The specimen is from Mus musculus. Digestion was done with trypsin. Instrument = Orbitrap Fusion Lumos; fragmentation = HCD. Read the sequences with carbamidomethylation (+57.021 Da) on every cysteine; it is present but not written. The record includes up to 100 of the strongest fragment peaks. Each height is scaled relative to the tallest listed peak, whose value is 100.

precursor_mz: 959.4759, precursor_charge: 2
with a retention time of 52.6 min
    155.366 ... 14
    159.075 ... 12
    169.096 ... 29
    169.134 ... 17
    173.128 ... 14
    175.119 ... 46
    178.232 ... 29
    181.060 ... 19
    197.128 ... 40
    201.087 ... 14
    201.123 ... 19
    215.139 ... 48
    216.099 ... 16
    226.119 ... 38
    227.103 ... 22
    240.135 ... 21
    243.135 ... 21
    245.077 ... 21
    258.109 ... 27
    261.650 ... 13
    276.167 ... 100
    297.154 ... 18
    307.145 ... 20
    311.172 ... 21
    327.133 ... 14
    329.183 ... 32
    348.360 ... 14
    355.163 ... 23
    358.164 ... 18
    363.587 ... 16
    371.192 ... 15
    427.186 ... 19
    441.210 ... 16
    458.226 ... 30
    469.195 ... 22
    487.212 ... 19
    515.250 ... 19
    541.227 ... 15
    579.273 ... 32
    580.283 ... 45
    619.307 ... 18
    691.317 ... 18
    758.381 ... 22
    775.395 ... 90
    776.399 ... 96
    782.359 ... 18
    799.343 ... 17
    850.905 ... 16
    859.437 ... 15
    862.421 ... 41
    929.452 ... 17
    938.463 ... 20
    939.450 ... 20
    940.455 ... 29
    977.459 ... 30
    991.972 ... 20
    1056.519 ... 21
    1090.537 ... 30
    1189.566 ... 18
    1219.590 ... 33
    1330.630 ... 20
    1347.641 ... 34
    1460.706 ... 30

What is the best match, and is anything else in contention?
SIQEIQELDKDDESLR (prob. 0.99)

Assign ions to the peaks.
173.128 -> a2, 175.119 -> y1, 201.123 -> b2, 311.172 -> b3-H2O, 329.183 -> b3, 358.164 -> internal ELD, 371.192 -> internal IQE, 458.226 -> b4, 619.307 -> y5, 850.905 -> y14-NH3++, 862.421 -> y7, 977.459 -> y8, 1056.519 -> b9, 1090.537 -> y9, 1219.590 -> y10, 1330.630 -> y11-NH3, 1347.641 -> y11, 1460.706 -> y12